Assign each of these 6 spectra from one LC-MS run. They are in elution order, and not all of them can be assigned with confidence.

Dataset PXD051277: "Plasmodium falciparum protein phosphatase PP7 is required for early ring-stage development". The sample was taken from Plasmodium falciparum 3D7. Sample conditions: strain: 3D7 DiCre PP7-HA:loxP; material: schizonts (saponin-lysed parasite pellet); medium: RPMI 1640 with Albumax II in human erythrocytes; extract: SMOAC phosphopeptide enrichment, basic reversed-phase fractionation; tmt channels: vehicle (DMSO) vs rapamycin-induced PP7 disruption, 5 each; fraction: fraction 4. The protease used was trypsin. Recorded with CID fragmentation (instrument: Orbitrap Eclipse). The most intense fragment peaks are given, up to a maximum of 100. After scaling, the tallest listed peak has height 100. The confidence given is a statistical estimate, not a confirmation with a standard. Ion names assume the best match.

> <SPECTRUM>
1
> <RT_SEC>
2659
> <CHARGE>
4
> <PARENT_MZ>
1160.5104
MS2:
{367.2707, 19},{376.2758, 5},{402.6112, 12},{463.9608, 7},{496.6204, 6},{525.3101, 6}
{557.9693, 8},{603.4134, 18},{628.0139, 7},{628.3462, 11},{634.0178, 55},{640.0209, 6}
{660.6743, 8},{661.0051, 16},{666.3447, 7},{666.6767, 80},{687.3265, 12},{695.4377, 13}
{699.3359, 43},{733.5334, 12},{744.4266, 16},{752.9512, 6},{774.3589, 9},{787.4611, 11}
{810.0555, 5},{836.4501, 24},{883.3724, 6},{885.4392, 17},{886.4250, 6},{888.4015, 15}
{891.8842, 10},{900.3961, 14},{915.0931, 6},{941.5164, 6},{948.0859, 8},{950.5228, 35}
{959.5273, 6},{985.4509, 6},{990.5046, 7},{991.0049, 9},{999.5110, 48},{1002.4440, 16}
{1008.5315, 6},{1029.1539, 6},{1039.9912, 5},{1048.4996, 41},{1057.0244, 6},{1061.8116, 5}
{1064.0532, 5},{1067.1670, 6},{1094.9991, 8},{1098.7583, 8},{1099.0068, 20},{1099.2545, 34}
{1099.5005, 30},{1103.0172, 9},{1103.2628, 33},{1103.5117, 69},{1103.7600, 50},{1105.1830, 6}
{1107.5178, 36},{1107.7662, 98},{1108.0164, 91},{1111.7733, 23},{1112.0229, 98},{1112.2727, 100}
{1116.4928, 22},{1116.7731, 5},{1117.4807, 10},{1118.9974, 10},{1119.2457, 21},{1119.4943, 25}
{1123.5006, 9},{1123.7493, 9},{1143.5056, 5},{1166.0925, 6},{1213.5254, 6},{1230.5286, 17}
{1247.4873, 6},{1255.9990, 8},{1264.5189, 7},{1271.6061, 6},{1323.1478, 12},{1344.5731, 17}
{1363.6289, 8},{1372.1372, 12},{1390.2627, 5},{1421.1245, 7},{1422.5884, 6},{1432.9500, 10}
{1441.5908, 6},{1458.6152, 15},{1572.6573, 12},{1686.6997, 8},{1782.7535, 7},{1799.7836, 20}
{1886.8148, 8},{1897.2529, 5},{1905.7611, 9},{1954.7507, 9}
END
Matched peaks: no assignments
Proposed sequence: not identified

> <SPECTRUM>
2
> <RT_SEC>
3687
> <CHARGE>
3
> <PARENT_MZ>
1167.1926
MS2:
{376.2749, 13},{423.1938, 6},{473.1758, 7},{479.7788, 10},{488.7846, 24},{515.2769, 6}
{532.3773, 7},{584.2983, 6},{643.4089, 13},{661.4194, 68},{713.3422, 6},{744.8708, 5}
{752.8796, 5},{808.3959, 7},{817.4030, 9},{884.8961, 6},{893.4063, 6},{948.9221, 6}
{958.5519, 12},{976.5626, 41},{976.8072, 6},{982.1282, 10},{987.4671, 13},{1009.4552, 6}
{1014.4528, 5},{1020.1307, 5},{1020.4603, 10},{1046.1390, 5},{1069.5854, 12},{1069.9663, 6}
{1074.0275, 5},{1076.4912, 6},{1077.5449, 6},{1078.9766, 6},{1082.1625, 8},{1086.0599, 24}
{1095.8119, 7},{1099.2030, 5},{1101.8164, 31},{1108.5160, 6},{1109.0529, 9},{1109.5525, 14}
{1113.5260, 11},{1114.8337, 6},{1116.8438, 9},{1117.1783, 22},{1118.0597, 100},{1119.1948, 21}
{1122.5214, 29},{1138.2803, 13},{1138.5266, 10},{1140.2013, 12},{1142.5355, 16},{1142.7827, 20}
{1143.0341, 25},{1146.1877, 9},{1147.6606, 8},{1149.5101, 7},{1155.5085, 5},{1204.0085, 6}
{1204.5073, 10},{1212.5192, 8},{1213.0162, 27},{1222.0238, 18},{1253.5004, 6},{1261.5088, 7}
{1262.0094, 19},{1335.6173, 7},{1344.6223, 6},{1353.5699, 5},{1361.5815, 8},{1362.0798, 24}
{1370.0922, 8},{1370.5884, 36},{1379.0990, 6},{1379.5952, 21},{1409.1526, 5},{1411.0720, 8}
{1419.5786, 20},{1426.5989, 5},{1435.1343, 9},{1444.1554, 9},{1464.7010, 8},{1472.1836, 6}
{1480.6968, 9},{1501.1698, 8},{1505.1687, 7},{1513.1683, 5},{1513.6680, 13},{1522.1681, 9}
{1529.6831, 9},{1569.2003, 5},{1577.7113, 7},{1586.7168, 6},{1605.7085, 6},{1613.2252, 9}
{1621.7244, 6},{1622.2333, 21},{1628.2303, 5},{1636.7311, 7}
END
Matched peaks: no assignments
Proposed sequence: unknown

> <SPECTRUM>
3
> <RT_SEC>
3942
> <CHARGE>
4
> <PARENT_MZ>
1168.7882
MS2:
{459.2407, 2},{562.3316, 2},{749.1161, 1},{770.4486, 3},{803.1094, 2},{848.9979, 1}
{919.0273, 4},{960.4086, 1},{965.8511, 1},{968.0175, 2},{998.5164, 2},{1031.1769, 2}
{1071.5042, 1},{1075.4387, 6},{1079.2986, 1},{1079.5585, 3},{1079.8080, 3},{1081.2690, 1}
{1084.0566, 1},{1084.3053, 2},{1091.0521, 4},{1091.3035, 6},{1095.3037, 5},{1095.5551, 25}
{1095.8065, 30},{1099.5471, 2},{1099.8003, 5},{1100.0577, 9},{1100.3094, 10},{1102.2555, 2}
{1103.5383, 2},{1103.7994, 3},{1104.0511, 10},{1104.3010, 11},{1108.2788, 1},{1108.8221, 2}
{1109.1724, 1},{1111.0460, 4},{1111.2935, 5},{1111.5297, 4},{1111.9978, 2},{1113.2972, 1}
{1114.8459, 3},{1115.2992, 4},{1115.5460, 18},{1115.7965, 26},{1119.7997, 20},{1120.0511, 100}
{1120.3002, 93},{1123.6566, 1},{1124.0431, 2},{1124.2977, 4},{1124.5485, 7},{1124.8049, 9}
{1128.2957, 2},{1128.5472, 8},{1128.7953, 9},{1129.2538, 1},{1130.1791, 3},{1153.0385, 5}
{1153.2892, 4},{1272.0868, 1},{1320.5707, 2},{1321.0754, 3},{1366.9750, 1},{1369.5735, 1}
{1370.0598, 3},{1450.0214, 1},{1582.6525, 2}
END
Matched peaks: no assignments
Proposed sequence: no reliable match

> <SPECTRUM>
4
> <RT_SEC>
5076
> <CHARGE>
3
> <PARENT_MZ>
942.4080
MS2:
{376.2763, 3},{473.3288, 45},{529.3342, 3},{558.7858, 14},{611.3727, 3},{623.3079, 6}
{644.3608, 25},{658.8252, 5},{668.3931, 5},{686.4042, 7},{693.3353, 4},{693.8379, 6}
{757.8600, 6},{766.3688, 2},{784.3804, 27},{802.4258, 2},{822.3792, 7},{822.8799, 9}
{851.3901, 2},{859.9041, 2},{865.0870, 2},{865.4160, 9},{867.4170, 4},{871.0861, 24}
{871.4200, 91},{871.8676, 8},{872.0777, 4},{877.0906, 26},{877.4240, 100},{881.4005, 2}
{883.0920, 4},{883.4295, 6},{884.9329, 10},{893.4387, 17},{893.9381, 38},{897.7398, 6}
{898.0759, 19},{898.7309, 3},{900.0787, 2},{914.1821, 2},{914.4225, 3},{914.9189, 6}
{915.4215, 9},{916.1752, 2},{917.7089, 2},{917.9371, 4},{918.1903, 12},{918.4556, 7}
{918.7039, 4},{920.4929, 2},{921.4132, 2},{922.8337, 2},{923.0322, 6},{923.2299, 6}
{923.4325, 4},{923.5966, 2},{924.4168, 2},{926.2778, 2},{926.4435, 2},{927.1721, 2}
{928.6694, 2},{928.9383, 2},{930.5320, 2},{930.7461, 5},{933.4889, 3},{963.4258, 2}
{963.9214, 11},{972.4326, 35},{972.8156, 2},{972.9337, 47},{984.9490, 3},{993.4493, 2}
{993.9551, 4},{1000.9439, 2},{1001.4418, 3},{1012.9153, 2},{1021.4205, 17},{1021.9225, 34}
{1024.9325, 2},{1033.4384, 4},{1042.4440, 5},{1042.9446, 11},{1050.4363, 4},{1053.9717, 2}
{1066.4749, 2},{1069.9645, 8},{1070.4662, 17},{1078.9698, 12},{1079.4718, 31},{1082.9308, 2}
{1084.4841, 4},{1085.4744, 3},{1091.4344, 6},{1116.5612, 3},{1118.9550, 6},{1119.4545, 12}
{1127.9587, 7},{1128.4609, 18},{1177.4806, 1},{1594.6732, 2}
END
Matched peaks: no assignments
Proposed sequence: no reliable match

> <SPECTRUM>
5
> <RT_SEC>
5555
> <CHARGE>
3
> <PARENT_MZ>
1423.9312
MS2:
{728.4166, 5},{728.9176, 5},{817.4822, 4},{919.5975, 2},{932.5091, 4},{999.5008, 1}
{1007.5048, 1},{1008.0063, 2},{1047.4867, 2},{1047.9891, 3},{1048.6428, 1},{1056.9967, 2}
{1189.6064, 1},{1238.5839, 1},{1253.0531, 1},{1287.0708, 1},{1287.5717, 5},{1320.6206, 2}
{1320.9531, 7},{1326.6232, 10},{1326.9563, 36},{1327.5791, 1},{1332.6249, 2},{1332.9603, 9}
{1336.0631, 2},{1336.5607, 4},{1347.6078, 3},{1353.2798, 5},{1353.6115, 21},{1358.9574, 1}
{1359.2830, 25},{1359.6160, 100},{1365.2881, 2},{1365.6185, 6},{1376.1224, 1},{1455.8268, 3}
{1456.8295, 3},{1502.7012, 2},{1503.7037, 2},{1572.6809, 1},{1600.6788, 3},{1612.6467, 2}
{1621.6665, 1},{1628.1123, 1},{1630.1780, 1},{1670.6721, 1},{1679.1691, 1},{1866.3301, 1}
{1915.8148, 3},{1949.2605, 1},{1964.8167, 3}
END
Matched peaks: no assignments
Proposed sequence: no confident match

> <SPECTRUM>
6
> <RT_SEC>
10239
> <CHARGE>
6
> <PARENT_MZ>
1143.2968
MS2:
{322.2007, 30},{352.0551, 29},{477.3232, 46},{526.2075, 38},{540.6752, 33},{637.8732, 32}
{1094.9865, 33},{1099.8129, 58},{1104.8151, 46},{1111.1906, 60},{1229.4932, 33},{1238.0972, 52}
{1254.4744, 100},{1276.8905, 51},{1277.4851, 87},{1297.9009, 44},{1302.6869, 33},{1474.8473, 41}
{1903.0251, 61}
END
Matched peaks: no assignments
Proposed sequence: none found